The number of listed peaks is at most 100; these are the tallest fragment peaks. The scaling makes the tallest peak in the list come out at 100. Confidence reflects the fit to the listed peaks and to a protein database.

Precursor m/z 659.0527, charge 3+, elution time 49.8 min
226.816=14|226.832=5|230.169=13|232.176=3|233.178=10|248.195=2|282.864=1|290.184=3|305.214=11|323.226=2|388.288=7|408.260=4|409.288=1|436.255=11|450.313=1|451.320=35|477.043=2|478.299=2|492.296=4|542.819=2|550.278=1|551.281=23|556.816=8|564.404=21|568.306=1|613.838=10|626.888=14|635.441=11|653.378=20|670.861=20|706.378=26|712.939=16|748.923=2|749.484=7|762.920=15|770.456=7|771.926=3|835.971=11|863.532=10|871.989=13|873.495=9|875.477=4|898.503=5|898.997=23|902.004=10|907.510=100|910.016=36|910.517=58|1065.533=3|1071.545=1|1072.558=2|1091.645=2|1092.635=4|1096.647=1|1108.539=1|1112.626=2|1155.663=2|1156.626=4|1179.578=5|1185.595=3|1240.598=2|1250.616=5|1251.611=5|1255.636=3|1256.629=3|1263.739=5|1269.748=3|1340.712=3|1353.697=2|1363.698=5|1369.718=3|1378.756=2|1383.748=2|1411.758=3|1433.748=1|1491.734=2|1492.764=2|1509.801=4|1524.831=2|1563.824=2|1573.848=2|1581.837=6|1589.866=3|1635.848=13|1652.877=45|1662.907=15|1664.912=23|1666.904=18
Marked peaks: 305.21: intact tag | 408.26: a1 | 436.26: b1 | 451.32: y1 | 492.30: b3(2+) | 551.28: b2 | 556.82: b4(2+) | 564.40: y2 | 613.84: b5(2+) | 635.44: y3 | 653.38: prec-17(3+) | 670.86: b6(2+) | 706.38: b7(2+) | 712.94: y7(2+) | 749.48: y4 | 762.92: b8(2+) | 770.46: y8(2+) | 863.53: y5 | 1112.63: b4 | 1340.71: b6 | 1383.75: a7 | 1411.76: b7 | 1524.83: b8
Best candidate: [+304.2071]-MDK[+304.2071]ENNALK[+304.2071] (0.99)
Elemental formula: C67[13C]21H150N16[15N]6O25S
Error: -1.4 ppm
Matched intensity: 33%
Backbone bonds with an ion: 8 of 8
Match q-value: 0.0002
Species: Bdellovibrio bacteriovorus
Precursor neutral mass: 1974.136 Da
Order taken from the database: none

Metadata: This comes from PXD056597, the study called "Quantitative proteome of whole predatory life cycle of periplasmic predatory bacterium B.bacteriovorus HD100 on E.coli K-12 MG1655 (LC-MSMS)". The sample derives from Bdellovibrio bacteriovorus HD100. Conditions of this sample: strain: HD100 and K-12 MG1655; material: cell pellet; genotype: wild type; medium: Ca/HEPES buffer. Digestion of the proteins employed trypsin. Spectrometer: Orbitrap Fusion Lumos.